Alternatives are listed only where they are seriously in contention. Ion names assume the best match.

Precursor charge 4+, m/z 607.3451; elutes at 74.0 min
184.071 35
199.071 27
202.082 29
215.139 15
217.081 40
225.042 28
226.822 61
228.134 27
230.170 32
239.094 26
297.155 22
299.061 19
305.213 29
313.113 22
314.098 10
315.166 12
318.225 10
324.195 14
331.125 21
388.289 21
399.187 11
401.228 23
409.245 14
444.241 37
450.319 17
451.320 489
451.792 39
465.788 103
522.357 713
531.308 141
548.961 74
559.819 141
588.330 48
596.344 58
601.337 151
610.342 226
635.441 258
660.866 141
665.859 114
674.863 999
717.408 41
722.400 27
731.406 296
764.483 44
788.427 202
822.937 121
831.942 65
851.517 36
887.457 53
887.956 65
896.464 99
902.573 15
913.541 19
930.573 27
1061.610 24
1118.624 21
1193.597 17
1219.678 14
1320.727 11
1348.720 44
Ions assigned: 451.32 (y1 +K(tmtpro)), 522.36 (y2 +A), 635.44 (y3 +L), 318.23 (y3++), 764.48 (y4 +E), 851.52 (y5 +S), 324.20 (b3++ +(tmtpro)-RGE), 409.25 (b5++ +LG), 930.57 (b6 +I), 465.79 (b6++), 1061.61 (b7 +M), 531.31 (b7++), 1118.62 (b8 +G), 559.82 (b8++), 1219.68 (b9 +T), 610.34 (b9++), 1348.72 (b10 +E), 674.86 (b10++), 731.41 (b11++ +L), 788.43 (b12++ +N), 831.94 (b13++ +S), 896.46 (b14++ +E), 913.54 (b6-NH3), 601.34 (b9-H2O++), 665.86 (b10-H2O++), 722.40 (b11-H2O++), 822.94 (b13-H2O++), 887.46 (b14-H2O++), 887.96 (b14-NH3++), 902.57 (a6), 1320.73 (a10), 184.07 (int NS-H2O), 199.07 (int SE-H2O), 202.08 (int NS), 217.08 (int SE), 228.13 (int LN), 297.16 (int LNS-H2O), 313.11 (int NSE-H2O), 315.17 (int LNS), 331.13 (int NSE), 305.21 (tag ion)
Potential peptides: {"(tmtpro)-RGELGIMGTELNSELAK(tmtpro)": "very strong, 99%"}
Precursor mass error: +0.7 ppm
Matched intensity: 87%
Cleavages seen: 13 of 16
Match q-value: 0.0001
Observed mass: 2425.351 Da

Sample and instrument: The protease here was trypsin. Source instrument: Orbitrap Fusion Lumos.